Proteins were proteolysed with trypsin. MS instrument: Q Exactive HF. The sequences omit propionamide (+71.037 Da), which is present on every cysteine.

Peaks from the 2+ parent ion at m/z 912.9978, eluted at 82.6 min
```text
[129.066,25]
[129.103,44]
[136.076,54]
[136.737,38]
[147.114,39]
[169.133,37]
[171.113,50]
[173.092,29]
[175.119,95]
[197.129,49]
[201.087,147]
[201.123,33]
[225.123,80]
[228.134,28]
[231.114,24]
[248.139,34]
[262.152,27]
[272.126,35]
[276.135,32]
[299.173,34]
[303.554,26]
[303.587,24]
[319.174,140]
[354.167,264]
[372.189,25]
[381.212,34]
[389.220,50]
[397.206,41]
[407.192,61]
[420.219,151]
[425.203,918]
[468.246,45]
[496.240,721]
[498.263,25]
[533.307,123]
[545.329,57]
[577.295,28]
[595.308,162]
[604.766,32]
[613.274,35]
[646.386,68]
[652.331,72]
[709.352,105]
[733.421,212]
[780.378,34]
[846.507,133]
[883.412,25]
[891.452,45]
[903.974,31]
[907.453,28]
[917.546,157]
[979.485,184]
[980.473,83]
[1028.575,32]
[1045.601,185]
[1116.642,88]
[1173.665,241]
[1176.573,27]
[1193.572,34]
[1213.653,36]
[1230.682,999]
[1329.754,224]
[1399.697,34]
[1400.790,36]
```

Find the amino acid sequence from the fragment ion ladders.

Since the precursor at m/z 912.9978 has charge 2+, its neutral mass is 1823.981 Da.

y series, read from the C-terminus, starting from water plus a proton (19.018):
y1 175.119: +156.101 = R
y2 262.152: +87.033 = S
y3 319.174: +57.022 = G
y4 420.219: +101.045 = T
y5 533.307: +113.088 = L/I
y6 646.386: +113.079 = L/I
y7 733.421: +87.035 = S
y8 846.507: +113.086 = L/I
y9 917.546: +71.039 = A
y10 1045.601: +128.055 = Q
y11 1116.642: +71.041 = A
y12 1173.665: +57.023 = G
y13 1230.682: +57.017 = G
y14 1329.754: +99.072 = V
y15 1400.790: +71.036 = A
MH+ - last y ion: 424.20 = a gap that this step does not resolve

b ladder (N-terminus first), start = proton (1.007):
b ion 225.123: +224.116 = a gap that this step does not resolve
b ion 354.167: +129.044 = E
b ion 425.203: +71.036 = A
b ion 496.240: +71.037 = A
b ion 595.308: +99.068 = V
b ion 652.331: +57.023 = G
b ion 709.352: +57.021 = G
b ion 979.485: +270.133 = a gap (could be N + R, in either order)

These singly charged ions give only part of the sequence: [224.116 Da]EAAVGGAQALSLLTGSR. I and L are not distinguished.

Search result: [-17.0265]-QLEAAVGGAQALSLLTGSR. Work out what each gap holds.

224.116: [-17.0265]-QL, 224.116 by calculation
Whole peptide: calculated 1823.974 Da, measured 1823.981.

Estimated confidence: high
Interpreted peaks:
mz,ion
1230.682,y13
425.203,b4
496.240,b5
354.167,b3
1173.665,y12
1329.754,y14
733.421,y7
1045.601,y10
979.485,b11
595.308,b6
917.546,y9
420.219,y4
201.087,int. EA
319.174,y3
846.507,y8
533.307,y5
709.352,b8
175.119,y1
1116.642,y11
225.123,b2
652.331,b7
646.386,y6
407.192,b4-H2O
171.113,int. AV
197.129,a2
468.246,a5
397.206,a4
1213.653,y13-NH3
1400.790,y15
272.126,int. EAA
299.173,int. AAVG
201.123,int. LS
1028.575,y10-NH3
173.092,int. EA-CO
577.295,b6-H2O
228.134,int. AVG
262.152,y2
129.066,int. GA